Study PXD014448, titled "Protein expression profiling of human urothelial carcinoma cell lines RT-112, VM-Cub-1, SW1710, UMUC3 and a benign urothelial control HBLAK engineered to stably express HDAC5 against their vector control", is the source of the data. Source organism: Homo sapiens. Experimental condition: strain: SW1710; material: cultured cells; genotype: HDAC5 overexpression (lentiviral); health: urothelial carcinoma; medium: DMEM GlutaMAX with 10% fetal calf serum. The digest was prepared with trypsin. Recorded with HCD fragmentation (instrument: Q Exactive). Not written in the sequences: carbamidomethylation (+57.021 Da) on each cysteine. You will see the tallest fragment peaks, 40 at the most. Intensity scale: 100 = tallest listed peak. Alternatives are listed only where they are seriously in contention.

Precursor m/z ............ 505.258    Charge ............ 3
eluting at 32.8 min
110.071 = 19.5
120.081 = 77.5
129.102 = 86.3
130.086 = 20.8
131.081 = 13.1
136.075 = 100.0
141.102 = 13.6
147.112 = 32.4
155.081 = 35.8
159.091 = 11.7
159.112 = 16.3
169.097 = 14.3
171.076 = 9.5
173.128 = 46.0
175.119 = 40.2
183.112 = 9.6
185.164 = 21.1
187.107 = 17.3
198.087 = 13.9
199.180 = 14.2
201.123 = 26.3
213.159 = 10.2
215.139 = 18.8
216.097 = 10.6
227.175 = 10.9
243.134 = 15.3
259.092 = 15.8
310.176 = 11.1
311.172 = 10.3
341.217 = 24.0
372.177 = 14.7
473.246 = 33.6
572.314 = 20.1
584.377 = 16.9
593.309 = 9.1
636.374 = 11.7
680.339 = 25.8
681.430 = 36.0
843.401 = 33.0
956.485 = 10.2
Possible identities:
1) VSLEEIYSGCTKK - 99%
Mods: only the fixed ones; Chemical formula: C65H108N16O23S; Calculated mass: 1512.7494 Da; Share of listed intensity explained: 39%; Backbone bonds with an ion: 6 of 12; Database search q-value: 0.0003; Protein: DnaJ homolog subfamily B member 1 (DNAJB1, P25685); Residues: 170-182; Stretches of unproven order: V1-S2, L3-E5, G9-K12
Peak assignments:
m/z 129.102: y1-18
m/z 130.086: y1-17
m/z 136.075: imm(Y)
m/z 147.112: y1
m/z 159.112: a2
m/z 169.097: b2-18
m/z 187.107: b2
m/z 372.177: int(LEE)
m/z 593.309: y5
m/z 680.339: y6
m/z 843.401: y7
m/z 956.485: y8